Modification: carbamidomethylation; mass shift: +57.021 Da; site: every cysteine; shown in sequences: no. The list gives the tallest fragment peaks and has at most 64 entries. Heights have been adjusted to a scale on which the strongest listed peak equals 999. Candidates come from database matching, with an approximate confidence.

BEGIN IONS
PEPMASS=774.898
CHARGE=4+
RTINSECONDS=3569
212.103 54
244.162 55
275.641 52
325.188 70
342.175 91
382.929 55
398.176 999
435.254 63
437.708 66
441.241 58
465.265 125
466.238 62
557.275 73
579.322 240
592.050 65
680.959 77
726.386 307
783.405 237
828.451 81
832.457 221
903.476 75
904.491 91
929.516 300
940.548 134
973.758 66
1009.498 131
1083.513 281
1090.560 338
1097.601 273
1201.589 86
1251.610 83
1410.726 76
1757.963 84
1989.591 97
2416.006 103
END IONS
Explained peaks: y3 (466.238) | y4 (579.322) | y7 (832.457) | y8 (929.516) | y8++ (465.265) | y10 (1097.601) | y19++ (1090.560) | b3 (342.175) | b4 (441.241)
Peptide: NVQVYNPTPNSLDVRWDPAPGPVLQYR picked at isotope +1 (highly likely, 90%)
Monoisotopic mass: 3094.5625 Da
Neutral mass: 3095.563 Da (M+1 peak)

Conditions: The sample was sourced from Homo sapiens. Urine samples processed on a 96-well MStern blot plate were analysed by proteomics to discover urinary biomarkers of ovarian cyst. Sample details: material: urine; method: MStern blot, Q Exactive, 75 min gradient, DDA. Digestion: trypsin. MS/MS fragmentation: HCD.